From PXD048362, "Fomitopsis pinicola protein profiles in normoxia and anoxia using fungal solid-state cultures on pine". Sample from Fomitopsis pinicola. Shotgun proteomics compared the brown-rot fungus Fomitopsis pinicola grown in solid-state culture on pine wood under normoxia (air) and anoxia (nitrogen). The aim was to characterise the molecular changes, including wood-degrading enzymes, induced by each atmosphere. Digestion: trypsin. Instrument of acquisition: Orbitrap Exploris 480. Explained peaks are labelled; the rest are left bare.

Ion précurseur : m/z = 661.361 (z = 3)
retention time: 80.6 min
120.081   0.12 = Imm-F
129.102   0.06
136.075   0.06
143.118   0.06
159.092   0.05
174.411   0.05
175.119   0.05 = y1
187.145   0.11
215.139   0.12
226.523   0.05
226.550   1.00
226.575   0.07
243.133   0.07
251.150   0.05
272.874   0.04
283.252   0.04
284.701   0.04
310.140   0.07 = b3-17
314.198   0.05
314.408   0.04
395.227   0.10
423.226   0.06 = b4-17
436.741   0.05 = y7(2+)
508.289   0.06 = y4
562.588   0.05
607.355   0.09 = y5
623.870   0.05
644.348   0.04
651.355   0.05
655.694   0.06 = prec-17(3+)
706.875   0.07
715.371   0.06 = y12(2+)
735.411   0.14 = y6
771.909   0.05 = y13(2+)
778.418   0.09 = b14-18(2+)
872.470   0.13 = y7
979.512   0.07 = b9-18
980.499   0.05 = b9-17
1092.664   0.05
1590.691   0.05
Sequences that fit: {"QPTLIELSDIHQVVFSR": "90%"}
Elemental formula: C89H144N24O27
Monoisotopic mass: 1981.0633 Da
Explained intensity: 32%